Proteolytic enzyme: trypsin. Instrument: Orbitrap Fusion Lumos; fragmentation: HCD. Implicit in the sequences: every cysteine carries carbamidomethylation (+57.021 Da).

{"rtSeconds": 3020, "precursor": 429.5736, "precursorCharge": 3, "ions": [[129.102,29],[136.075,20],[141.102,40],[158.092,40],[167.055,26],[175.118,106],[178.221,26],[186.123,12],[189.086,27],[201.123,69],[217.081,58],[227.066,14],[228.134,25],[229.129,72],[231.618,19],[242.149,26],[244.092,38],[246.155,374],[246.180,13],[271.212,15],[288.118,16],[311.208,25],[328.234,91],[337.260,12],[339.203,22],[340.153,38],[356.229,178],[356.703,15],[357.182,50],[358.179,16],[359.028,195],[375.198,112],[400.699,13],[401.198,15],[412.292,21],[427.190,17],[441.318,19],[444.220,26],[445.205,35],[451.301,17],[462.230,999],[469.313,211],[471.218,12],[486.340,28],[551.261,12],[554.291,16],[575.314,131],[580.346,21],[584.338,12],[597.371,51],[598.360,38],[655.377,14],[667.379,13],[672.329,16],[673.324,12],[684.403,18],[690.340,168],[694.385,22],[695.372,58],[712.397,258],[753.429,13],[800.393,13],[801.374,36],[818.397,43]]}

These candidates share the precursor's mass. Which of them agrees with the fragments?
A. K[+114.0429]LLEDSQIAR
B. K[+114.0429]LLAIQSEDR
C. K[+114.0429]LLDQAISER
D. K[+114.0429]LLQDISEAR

D, that is, K[+114.0429]LLQDISEAR.

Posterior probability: 99%
What each peak is: 158.092: y1-NH3 | 175.118: y1 | 189.086: internal-SE-CO | 201.123: internal-IS | 217.081: internal-SE | 229.129: y2-NH3 | 231.618: y4++ | 242.149: internal-LQ | 244.092: internal-QD | 246.155: y2 | 288.118: internal-SEA | 328.234: a2 | 339.203: b2-NH3 | 356.229: b2 | 356.703: b5++ | 375.198: y3 | 400.699: y7-H2O++ | 441.318: a3 | 444.220: y4-H2O | 445.205: y4-NH3 | 451.301: b3-H2O | 462.230: y4 | 469.313: b3 | 575.314: y5 | 580.346: b4-NH3 | 597.371: b4 | 672.329: y6-H2O | 684.403: a5 | 690.340: y6 | 694.385: b5-H2O | 695.372: b5-NH3 | 712.397: b5 | 800.393: y7-H2O | 801.374: y7-NH3 | 818.397: y7